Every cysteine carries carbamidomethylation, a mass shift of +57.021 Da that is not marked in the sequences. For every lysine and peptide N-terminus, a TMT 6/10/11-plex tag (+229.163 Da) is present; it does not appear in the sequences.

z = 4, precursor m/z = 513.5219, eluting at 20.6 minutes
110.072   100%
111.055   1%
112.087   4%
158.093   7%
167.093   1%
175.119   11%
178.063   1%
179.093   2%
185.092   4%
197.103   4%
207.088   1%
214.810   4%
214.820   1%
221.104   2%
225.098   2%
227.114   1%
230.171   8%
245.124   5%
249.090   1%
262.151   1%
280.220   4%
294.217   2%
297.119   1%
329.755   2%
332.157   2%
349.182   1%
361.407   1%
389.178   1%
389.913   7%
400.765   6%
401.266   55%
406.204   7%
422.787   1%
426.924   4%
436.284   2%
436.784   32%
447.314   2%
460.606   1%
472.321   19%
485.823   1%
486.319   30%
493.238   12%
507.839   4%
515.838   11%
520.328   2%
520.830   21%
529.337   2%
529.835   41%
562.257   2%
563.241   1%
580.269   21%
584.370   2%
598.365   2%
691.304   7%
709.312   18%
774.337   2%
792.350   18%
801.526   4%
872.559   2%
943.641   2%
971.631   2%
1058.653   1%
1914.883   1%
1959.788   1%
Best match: KVDAVSHM(ox)ESSGSSR
Estimated confidence: secure, 99%
Modified residues: oxidation on M8; Monoisotopic mass: 2050.0519 Da; Intensity explained: 81%; Bonds covered: 13 of 14; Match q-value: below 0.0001; Protein match: Nascent polypeptide-associated complex subunit alpha, muscle-specific form (Naca, P70670); Position in protein: 665-679; Protein's organism: Mus musculus; Residues the ladder does not order: V2-D3
Interpreted peaks:
| m/z | ion |
|---|---|
| 110.07 | H immonium |
| 112.09 | R-NH3 immonium |
| 158.09 | y1-NH3 |
| 175.12 | y1 |
| 197.10 | int(SH-CO) |
| 207.09 | int(SH-H2O) |
| 225.10 | int(SH) |
| 230.17 | intact tag |
| 245.12 | y2-NH3 |
| 262.15 | y2 |
| 294.22 | b1++ |
| 332.16 | y3-NH3 |
| 349.18 | y3 |
| 389.18 | y4-NH3 |
| 401.27 | b3++ |
| 406.20 | y4 |
| 436.78 | b4++ |
| 486.32 | b5++ |
| 493.24 | y5 |
| 520.83 | b6-H2O++ |
| 529.84 | b6++ |
| 562.26 | y6-H2O |
| 563.24 | y6-NH3 |
| 580.27 | y6 |
| 598.37 | b7++ |
| 691.30 | y7-H2O |
| 709.31 | y7 |
| 792.35 | y8-CH4SO |
| 801.53 | b3 |
| 872.56 | b4 |
| 943.64 | a5 |
| 971.63 | b5 |
| 1058.65 | b6 |

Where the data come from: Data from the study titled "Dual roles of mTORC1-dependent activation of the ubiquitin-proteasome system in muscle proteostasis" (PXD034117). The biological material was derived from Mus musculus. The sample: material: skeletal muscle. Proteins were cut into peptides with trypsin. Recorded on Q Exactive HF.